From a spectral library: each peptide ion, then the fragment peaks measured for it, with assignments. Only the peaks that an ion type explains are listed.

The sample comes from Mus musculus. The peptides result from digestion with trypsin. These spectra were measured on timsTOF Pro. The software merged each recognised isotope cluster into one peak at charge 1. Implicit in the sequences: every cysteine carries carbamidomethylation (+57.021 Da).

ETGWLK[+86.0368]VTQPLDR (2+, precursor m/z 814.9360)
1628.86 , 100 p
729.39 , 22 y6
828.46 , 21 y7
1042.59 , 16 y8
500.28 , 15 y4
587.28 , 6 b5
628.34 , 6 y5
900.48 , 6 b7
801.41 , 5 b6
882.47 , 5 b7-H2O
569.27 , 4 b5-H2O
474.20 , 3 b4
1001.54 , 3 b8
415.26 , 2 K[+86.0368]VT internal
456.19 , 2 b4-H2O
1111.57 , 2 b9-H2O
543.31 , 2 K[+86.0368]VTQ internal
Conf.: good

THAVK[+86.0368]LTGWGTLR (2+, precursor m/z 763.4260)
1525.84 , 100 p
1287.74 , 3 y11
623.35 , 2 b5
903.50 , 2 y8
790.42 , 2 y7
1117.64 , 2 y9
754.42 , 1 p-H2O++
409.22 , 1 b4
310.15 , 1 b3
1424.81 , 1 y12
1216.70 , 1 y10
837.48 , 1 b7
736.44 , 1 b6
Conf.: good